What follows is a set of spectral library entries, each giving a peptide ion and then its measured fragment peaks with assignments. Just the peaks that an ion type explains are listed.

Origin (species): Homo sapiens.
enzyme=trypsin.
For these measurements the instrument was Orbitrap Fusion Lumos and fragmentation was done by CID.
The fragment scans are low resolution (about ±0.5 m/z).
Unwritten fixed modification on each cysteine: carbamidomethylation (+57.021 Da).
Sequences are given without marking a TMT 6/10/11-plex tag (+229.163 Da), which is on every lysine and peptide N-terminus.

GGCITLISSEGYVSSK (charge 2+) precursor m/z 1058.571
<pre>
mz 376.24, relInt 59, ion y1
mz 463.31, relInt 93, ion y2
mz 476.22, relInt 68, ion a3
mz 504.21, relInt 139, ion b3
mz 550.34, relInt 271, ion y3
mz 589.33, relInt 96, ion a4
mz 617.27, relInt 140, ion b4
mz 649.37, relInt 155, ion y4
mz 690.39, relInt 44, ion a5
mz 700.35, relInt 60, ion b5-18
mz 718.37, relInt 273, ion b5
mz 719.42, relInt 31, ion b5 isotope
mz 803.43, relInt 70, ion a6
mz 812.44, relInt 64, ion y5
mz 813.48, relInt 129, ion b6-18
mz 831.44, relInt 518, ion b6
mz 832.57, relInt 81, ion b6 isotope
mz 869.46, relInt 386, ion y6
mz 870.62, relInt 44, ion y6 isotope
mz 916.55, relInt 55, ion a7
mz 944.73, relInt 701, ion b7
mz 998.64, relInt 119, ion y7
mz 1031.65, relInt 180, ion b8
mz 1049.69, relInt 80, ion p-18^2
mz 1085.74, relInt 218, ion y8
mz 1100.63, relInt 52, ion b9-18
mz 1118.77, relInt 46, ion b9
mz 1154.76, relInt 52, ion y9-18
mz 1172.85, relInt 999, ion y9
mz 1229.83, relInt 64, ion b10-18
mz 1247.80, relInt 240, ion b10
mz 1285.81, relInt 408, ion y10
mz 1286.91, relInt 67, ion y10 isotope
mz 1304.78, relInt 82, ion b11
mz 1398.78, relInt 180, ion y11
mz 1399.65, relInt 41, ion y11 isotope
mz 1439.70, relInt 44, ion a12
mz 1467.76, relInt 191, ion b12
mz 1468.78, relInt 32, ion b12 isotope
mz 1499.82, relInt 250, ion y12
mz 1500.87, relInt 66, ion y12 isotope
mz 1566.83, relInt 210, ion b13
mz 1612.93, relInt 48, ion y13
mz 1653.82, relInt 73, ion b14
mz 1722.90, relInt 37, ion b15-18
mz 1740.84, relInt 38, ion b15
</pre>
Match probability: 99%

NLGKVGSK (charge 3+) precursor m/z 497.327
<pre>
mz 344.23, relInt 355, ion b1
mz 436.34, relInt 510, ion b4^2
mz 457.28, relInt 256, ion b2
mz 485.69, relInt 561, ion b5^2
mz 488.83, relInt 237, ion y5^2
mz 491.59, relInt 842, ion p-18^3
mz 517.36, relInt 721, ion y6^2
mz 520.28, relInt 347, ion y3
mz 574.00, relInt 999, ion y7^2
mz 619.32, relInt 221, ion y4
</pre>
Match probability: 99%

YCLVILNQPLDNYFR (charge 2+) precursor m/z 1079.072
<pre>
mz 393.14, relInt 157, ion b1
mz 553.33, relInt 189, ion b2
mz 582.20, relInt 124, ion y4-17
mz 599.28, relInt 736, ion y4
mz 638.39, relInt 129, ion a3
mz 666.31, relInt 434, ion b3
mz 667.19, relInt 156, ion b3 isotope
mz 714.35, relInt 134, ion y5
mz 737.46, relInt 99, ion a4
mz 765.40, relInt 999, ion b4
mz 766.42, relInt 369, ion b4 isotope
mz 907.51, relInt 106, ion y7-17
mz 924.38, relInt 450, ion y7
mz 991.47, relInt 176, ion b6
mz 1105.76, relInt 213, ion b7
mz 1106.58, relInt 138, ion b7 isotope
mz 1166.75, relInt 339, ion y9
mz 1233.71, relInt 286, ion b8
mz 1279.62, relInt 513, ion y10
mz 1392.75, relInt 462, ion y11
mz 1491.69, relInt 135, ion y12
mz 1558.86, relInt 240, ion b11
</pre>
Match probability: 99%

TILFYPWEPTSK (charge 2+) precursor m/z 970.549
<pre>
mz 331.20, relInt 83, ion b1
mz 376.19, relInt 59, ion y1
mz 416.22, relInt 50, ion a2
mz 426.38, relInt 30, ion b2-18
mz 444.33, relInt 218, ion b2
mz 463.39, relInt 39, ion y2
mz 529.37, relInt 25, ion a3
mz 557.36, relInt 414, ion b3
mz 558.35, relInt 174, ion b3 isotope
mz 643.40, relInt 28, ion y4-18
mz 661.33, relInt 740, ion y4
mz 662.36, relInt 268, ion y4 isotope
mz 676.48, relInt 88, ion a4
mz 704.46, relInt 738, ion b4
mz 705.42, relInt 427, ion b4 isotope
mz 772.48, relInt 41, ion y5-18
mz 790.39, relInt 113, ion y5
mz 791.34, relInt 59, ion y5 isotope
mz 839.48, relInt 136, ion a5
mz 867.53, relInt 885, ion b5
mz 1056.54, relInt 31, ion y7-17
mz 1073.56, relInt 999, ion y7
mz 1150.51, relInt 33, ion b7
mz 1219.56, relInt 35, ion y8-17
mz 1236.68, relInt 303, ion y8
mz 1279.70, relInt 172, ion b8
mz 1383.64, relInt 97, ion y9
mz 1496.73, relInt 55, ion y10
</pre>
Match probability: 99%